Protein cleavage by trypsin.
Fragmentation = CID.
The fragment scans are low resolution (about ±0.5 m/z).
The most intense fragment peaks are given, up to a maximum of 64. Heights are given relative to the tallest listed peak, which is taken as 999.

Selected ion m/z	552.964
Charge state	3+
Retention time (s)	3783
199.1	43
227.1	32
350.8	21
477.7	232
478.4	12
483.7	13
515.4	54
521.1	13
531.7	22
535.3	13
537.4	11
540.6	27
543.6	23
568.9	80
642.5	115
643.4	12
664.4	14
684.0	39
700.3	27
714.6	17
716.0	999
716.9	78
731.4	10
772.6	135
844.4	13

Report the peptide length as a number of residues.
The peptide has 14 residues.

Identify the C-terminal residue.
Arginine, written R.

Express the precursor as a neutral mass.
The neutral mass is 1655.870 Da, from (m/z − 1.00728) × 3.

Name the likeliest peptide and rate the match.
ILFM[Oxidation]GIEHPDISLR, confident, 99%

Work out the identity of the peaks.
199.1 a2
227.1 b2
350.8 y6++
477.7 y12+++
515.4 y13+++
540.6 y9++
568.9 y10++
642.5 y11++
700.3 y6
716.0 y12++
772.6 y13++

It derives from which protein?
Condensation domain-containing protein (SAMN02745229_02180, A0A1M5ZDZ8, Butyrivibrio fibrisolvens), residues 442 to 455.

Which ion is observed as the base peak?
m/z 716.0 is labelled y12++, which refers to the last 12 residues (FMGIEHPDISLR), charge 2+.

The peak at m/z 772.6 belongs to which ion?
m/z 772.6 is identified as y13++, representing the last 13 residues (LFMGIEHPDISLR), charge 2+.